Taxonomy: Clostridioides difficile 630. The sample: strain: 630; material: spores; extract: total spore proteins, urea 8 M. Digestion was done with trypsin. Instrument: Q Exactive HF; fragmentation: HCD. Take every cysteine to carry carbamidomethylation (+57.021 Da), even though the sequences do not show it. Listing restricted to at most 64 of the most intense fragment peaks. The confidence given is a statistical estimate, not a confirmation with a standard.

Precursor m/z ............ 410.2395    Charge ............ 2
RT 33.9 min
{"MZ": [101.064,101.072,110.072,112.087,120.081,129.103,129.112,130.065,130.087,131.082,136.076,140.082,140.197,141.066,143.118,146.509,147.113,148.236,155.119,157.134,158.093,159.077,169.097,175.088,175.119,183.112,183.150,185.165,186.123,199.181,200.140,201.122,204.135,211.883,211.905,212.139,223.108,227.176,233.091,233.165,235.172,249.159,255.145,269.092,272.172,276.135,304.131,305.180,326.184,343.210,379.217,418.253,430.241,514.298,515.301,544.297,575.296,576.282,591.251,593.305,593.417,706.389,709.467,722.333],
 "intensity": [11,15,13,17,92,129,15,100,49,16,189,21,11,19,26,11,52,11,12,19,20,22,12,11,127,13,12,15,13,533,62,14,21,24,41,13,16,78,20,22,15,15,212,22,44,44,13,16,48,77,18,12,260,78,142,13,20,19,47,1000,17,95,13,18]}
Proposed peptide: LIYSAPR (0.99)
Modifications: none
Molecular formula: C38H62N10O10
Error: -0.7 ppm
Cleavages seen: 6 of 6
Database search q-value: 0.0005
Protein match: Peptidase, U32 family (CD630_07030, Q189P9)
Location: 636-642
Precursor neutral mass: 818.464 Da
Residues whose order the peaks leave open: none
Annotated peaks: 112.087 [immonium R-NH3], 129.112 [immonium R], 131.082 [internal SA-CO], 136.076 [immonium Y], 141.066 [internal SA-H2O], 158.093 [y_1-NH3], 159.077 [internal SA], 169.097 [internal AP], 175.119 [y_1], 199.181 [a_2], 227.176 [b_2], 255.145 [y_2-NH3], 272.172 [y_2], 326.184 [y_3-NH3], 343.210 [y_3], 430.241 [y_4], 575.296 [y_5-H2O], 576.282 [y_5-NH3], 593.305 [y_5], 706.389 [y_6]